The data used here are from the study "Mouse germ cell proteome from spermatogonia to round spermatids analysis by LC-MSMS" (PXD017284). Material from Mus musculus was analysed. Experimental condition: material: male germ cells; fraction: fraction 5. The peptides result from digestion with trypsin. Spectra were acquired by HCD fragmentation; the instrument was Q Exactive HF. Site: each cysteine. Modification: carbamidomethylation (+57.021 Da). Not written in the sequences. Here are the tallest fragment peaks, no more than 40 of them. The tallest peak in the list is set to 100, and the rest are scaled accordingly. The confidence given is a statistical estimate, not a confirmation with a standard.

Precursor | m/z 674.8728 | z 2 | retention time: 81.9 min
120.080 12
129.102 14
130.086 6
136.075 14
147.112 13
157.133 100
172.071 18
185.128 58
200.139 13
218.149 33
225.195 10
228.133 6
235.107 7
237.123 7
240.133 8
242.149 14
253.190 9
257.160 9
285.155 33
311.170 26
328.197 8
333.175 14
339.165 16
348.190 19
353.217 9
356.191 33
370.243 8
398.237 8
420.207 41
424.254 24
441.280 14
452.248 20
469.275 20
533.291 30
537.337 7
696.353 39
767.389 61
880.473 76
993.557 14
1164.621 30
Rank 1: ALGNILAYLSDAK
Chance of being right: 0.99
Share of listed intensity explained: 86%
Protein: Paladin (Pald1, P70261)
Position in protein: 527-539
Precursor neutral mass: 1347.731 Da
Order not shown by the fragments: A1-L2
Interpreted peaks:
  129.102 y1-H2O
  130.086 y1-NH3
  136.075 immonium Y
  147.112 y1
  157.133 a2
  172.071 internal-GN
  185.128 b2
  200.139 y2-H2O
  218.149 y2
  228.133 internal-NI
  235.107 internal-AY
  242.149 b3
  285.155 internal-LGN
  328.197 a4
  333.175 y3
  339.165 b4-NH3
  348.190 internal-LAY
  356.191 b4
  398.237 internal-LGNI
  420.207 y4
  441.280 a5
  452.248 b5-NH3
  469.275 b5
  533.291 y5
  696.353 y6
  767.389 y7
  880.473 y8
  993.557 y9
  1164.621 y11